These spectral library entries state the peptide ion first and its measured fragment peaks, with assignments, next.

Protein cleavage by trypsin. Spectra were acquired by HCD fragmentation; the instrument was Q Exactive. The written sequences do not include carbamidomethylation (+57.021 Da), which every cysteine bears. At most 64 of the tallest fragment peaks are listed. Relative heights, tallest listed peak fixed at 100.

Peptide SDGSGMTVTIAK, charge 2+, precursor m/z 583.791
[
84.045; 10
84.081; 18 immonium K-NH3
86.097; 100 immonium L/I
96.771; 9
101.071; 14
102.055; 9
104.053; 7 immonium M
110.072; 15
120.081; 71
129.102; 34 y(1)-H2O+
130.086; 9 y(1)-NH3+
131.082; 7
136.076; 21
145.061; 7
147.113; 20 y(1)+
157.061; 26
161.075; 7
169.097; 8
173.128; 51
175.071; 26 a(2)+
175.119; 38
183.149; 15
189.069; 20
201.123; 16 y(2)-NH3+
203.066; 45 b(2)+
211.144; 19
215.139; 10
218.150; 22 y(2)+
226.119; 7
233.165; 99
244.129; 8
247.111; 55
257.126; 7
260.087; 13 b(3)+
261.159; 21
275.106; 11
282.119; 83
301.115; 8
316.187; 19
318.177; 11
329.110; 9 b(4)-H2O+
331.235; 7 y(3)+
341.163; 11
391.195; 8
430.243; 9
432.281; 15 y(4)+
490.265; 14
504.297; 8
531.350; 7 y(5)+
593.304; 12
617.295; 7
632.398; 27 y(6)+
662.310; 23
664.346; 10
722.359; 8
763.425; 13
765.386; 18
777.335; 28
820.458; 35 y(8)+
888.367; 13
894.431; 23
906.378; 70
907.363; 19
964.518; 22 y(10)+
]
Confidence: 0.99

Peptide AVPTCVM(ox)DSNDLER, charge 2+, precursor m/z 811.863
[
129.102; 9
143.118; 22 a(2)+
171.112; 14 b(2)+
175.119; 17 y(1)+
197.129; 7
199.108; 10
243.109; 6
246.157; 3
254.150; 4
262.086; 10
328.198; 14
333.123; 3
341.129; 7 PTC-H2O internal
341.220; 4
356.194; 8
359.140; 8 PTC internal
367.200; 6
417.247; 3 y(3)+
430.230; 19
435.720; 6
442.279; 4
458.206; 7 VPTC internal
517.264; 9
584.378; 7
595.309; 9
597.320; 6
605.253; 7
627.760; 7 y(10)++
645.293; 7
658.357; 8
672.807; 6
673.304; 14
694.805; 15
712.287; 6
717.804; 8 y(12)-H2O++
726.807; 100 y(12)++
733.356; 10 y(6)+
749.354; 7
757.861; 8
758.356; 25
783.456; 9
793.367; 5
794.436; 7
848.370; 12 y(7)+
870.432; 37
931.423; 9
985.464; 8
986.469; 9
995.411; 18 y(8)+
1005.481; 3
1072.501; 9
1073.496; 13
1074.516; 7
1094.480; 13 y(9)+
1095.497; 4
1159.532; 14
1160.517; 20
1161.537; 7
1162.525; 21
1254.524; 11 y(10)+
1345.625; 4
1355.571; 6 y(11)+
1388.621; 3 y(12)-CH4SO+
1452.628; 8 y(12)+
]
Confidence: 0.99

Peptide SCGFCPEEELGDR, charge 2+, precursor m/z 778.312
[
120.081; 8 immonium F
129.103; 8
133.043; 9 immonium C(cam)
136.076; 17
171.113; 6 LG internal
175.119; 11 y(1)+
199.107; 5
207.113; 4
213.033; 7
214.082; 16
216.098; 4
220.075; 6 a(2)+
230.113; 6
232.141; 12
248.070; 26 b(2)+
256.165; 6
305.091; 30 b(3)+
326.144; 5
357.224; 18
361.184; 8
365.128; 10 CGF internal
424.165; 22 a(4)+
452.159; 12 b(4)+
458.273; 5
469.187; 7
472.720; 5 y(8)++
474.268; 5
504.270; 4
529.312; 4
539.786; 14
552.734; 12 y(9)++
584.195; 4 a(5)+
595.357; 10
603.311; 8
612.186; 4 b(5)+
630.355; 7
664.379; 5
682.386; 15
714.375; 4
718.341; 7 y(6)+
830.464; 7
842.439; 4
847.375; 5 y(7)+
876.364; 4
893.485; 4
898.477; 6
900.529; 4
906.436; 5
944.431; 100 y(8)+
1007.529; 4
1028.495; 9
1034.441; 4
1050.563; 4
1078.565; 13
1092.499; 14
1104.462; 42 y(9)+
1144.592; 4
1186.650; 8
1191.570; 4
1241.630; 4
1251.531; 8 y(10)+
1255.562; 5
1285.451; 5
1308.552; 31 y(11)+
]
Confidence: 0.99